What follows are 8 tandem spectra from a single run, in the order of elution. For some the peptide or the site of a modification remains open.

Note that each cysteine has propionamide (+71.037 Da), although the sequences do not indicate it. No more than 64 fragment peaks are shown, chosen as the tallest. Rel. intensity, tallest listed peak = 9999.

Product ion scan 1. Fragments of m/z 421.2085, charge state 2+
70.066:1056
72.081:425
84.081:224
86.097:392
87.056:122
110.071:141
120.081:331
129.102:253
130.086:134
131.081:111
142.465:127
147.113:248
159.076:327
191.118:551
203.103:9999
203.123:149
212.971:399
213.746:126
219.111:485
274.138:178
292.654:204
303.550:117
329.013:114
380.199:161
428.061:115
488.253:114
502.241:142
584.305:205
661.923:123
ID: unknown

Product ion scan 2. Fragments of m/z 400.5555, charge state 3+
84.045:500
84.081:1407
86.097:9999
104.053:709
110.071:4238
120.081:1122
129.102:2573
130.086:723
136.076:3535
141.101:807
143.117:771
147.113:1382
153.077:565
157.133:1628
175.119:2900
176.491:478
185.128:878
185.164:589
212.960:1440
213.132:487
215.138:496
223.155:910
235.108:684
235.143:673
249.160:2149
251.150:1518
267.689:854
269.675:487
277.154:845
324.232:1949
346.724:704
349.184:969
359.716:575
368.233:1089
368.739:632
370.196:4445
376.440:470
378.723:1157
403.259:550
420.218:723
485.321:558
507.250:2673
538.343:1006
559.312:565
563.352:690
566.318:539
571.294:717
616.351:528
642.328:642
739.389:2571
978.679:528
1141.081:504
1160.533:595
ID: LYALPASHATR (0.75)
Fragment assignments:
84.045:500 ?
84.081:1407 ?
86.097:9999 immonium L/I
104.053:709 ?
110.071:4238 immonium H
120.081:1122 ?
129.102:2573 ?
130.086:723 ?
136.076:3535 immonium Y
141.101:807 ?
143.117:771 ?
147.113:1382 ?
153.077:565 ?
157.133:1628 internal AL-CO
175.119:2900 y1
176.491:478 ?
185.128:878 internal AL
185.164:589 ?
212.960:1440 ?
213.132:487 ?
215.138:496 ?
223.155:910 ?
235.108:684 internal YA
235.143:673 ?
249.160:2149 a2
251.150:1518 ?
267.689:854 ?
269.675:487 ?
277.154:845 b2
324.232:1949 ?
346.724:704 ?
349.184:969 ?
359.716:575 ?
368.233:1089 ?
368.739:632 ?
370.196:4445 y7^2
376.440:470 ?
378.723:1157 ?
403.259:550 ?
420.218:723 ?
485.321:558 ?
507.250:2673 ?
538.343:1006 ?
559.312:565 ?
563.352:690 ?
566.318:539 ?
571.294:717 y5
616.351:528 ?
642.328:642 y6
739.389:2571 y7
978.679:528 ?
1141.081:504 ?
1160.533:595 ?

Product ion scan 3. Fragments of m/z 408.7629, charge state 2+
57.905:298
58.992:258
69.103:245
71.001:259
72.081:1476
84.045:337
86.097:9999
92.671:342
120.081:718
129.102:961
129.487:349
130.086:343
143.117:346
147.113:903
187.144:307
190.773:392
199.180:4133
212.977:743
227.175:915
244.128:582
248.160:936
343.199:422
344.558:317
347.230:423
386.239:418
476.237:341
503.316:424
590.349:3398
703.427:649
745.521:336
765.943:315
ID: ILSGVVTK (0.95)
Protein: Small ribosomal subunit protein uS17 (RPS11, Q3T0V4); Stretches of unproven order: G4-V5
Fragment assignments:
57.905:298 ?
58.992:258 ?
69.103:245 ?
71.001:259 ?
72.081:1476 immonium V
84.045:337 ?
86.097:9999 immonium L/I
92.671:342 ?
120.081:718 ?
129.102:961 y1-H2O
129.487:349 ?
130.086:343 y1-NH3
143.117:346 ?
147.113:903 y1
187.144:307 ?
190.773:392 ?
199.180:4133 a2
212.977:743 ?
227.175:915 b2
244.128:582 internal SGV
248.160:936 y2
343.199:422 internal SGVV
344.558:317 ?
347.230:423 y3
386.239:418 ?
476.237:341 ?
503.316:424 y5
590.349:3398 y6
703.427:649 y7
745.521:336 ?
765.943:315 ?

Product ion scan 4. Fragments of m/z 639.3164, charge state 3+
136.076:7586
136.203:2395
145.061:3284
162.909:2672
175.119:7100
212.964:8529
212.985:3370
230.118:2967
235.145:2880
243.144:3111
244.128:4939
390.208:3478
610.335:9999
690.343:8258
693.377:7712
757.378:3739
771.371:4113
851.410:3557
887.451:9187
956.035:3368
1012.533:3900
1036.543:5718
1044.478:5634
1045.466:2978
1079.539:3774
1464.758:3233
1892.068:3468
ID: no reliable match

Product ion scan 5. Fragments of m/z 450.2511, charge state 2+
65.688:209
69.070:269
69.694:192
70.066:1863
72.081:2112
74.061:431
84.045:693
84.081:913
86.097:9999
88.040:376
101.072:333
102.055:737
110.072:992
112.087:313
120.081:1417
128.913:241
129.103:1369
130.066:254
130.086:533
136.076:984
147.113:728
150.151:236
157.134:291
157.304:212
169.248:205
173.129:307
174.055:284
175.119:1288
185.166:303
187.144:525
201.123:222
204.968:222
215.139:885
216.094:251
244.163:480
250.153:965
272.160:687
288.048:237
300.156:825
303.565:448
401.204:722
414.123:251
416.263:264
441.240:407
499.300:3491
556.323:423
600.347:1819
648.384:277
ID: none found

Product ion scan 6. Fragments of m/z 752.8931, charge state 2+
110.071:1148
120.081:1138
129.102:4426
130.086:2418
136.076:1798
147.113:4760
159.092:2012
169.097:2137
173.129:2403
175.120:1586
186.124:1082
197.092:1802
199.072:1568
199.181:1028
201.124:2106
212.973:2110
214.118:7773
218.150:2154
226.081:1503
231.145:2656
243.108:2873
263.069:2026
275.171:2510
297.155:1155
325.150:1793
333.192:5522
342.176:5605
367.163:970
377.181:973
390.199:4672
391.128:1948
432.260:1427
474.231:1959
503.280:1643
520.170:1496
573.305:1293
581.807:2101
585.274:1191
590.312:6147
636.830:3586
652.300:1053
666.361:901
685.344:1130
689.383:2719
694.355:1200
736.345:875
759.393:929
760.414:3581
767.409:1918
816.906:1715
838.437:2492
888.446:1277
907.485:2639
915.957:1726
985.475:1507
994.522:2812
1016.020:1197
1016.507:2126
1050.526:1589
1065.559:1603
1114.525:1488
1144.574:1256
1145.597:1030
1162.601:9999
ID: none found
Some peaks fit a peptide that may have been co-isolated: M[Oxidation]DQEM[Oxidation]ATSFVWK, 2+, precursor 752.82. Ions: y1 147.113, b2 263.069, y2 333.192, b3 391.128, y3 432.260, b4 520.170, y5 666.361, y6 767.409, y8 985.475, y9 1114.525

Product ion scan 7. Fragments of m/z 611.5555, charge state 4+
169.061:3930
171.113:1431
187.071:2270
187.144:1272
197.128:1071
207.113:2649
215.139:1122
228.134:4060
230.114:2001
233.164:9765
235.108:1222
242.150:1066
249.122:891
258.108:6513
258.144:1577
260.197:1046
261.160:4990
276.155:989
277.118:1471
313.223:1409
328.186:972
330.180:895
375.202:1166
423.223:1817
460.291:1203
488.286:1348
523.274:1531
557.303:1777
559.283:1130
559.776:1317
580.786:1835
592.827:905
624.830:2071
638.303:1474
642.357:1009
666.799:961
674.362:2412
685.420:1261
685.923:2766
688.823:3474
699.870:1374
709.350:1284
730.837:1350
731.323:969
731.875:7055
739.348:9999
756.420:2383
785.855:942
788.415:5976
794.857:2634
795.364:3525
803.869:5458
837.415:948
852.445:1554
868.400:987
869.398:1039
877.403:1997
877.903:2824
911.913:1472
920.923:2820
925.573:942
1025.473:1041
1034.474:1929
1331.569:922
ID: unassigned

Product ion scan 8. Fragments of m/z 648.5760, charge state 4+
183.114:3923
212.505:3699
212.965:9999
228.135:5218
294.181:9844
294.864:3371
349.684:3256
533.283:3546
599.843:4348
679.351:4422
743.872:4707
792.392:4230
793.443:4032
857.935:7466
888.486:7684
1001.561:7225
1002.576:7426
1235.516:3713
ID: no confident match

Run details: Sample species: Bos taurus. Conditions of this sample: strain: German Holstein; material: kidney cortex and medulla; medium: total mixed ration, 15% crude protein. The protease here was trypsin. Acquired on Q Exactive HF.